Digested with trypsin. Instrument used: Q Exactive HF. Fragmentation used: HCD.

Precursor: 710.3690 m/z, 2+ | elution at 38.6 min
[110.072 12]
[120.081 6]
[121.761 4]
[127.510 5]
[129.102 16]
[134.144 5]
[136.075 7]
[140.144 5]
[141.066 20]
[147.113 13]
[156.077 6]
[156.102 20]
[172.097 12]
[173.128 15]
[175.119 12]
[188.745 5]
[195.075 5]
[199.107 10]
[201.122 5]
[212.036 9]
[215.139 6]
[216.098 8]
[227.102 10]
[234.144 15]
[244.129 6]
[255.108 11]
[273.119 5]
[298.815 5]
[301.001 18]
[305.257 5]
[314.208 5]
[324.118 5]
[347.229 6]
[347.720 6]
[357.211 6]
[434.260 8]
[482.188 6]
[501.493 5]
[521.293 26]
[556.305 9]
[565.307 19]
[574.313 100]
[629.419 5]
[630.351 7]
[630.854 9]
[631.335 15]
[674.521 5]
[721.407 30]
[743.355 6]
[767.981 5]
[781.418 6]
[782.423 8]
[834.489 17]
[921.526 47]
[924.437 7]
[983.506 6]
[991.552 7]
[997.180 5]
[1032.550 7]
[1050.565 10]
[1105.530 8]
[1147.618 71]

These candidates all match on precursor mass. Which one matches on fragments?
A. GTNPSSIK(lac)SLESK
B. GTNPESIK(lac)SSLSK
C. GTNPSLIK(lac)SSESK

Option B. Matched b and y ions by option: 7 for A, 13 for B and 7 for C.

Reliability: 0.90
Marked peaks: 129.10 (y1-H2O) | 141.07 (b2-H2O) | 147.11 (y1) | 173.13 (int(SI-CO)) | 199.11 (int(PE-CO)) | 201.12 (int(SI)) | 216.10 (int(TN)) | 227.10 (int(PE)) | 234.14 (y2) | 255.11 (b3-H2O) | 273.12 (b3) | 314.21 (int(IK(lac))) | 347.23 (y3) | 434.26 (y4) | 482.19 (b5-NH3) | 521.29 (y5) | 565.31 (y10-H2O(2+)) | 574.31 (y10(2+)) | 631.34 (y11(2+)) | 721.41 (y6) | 834.49 (y7) | 921.53 (y8) | 1032.55 (y9-H2O) | 1050.57 (y9) | 1147.62 (y10)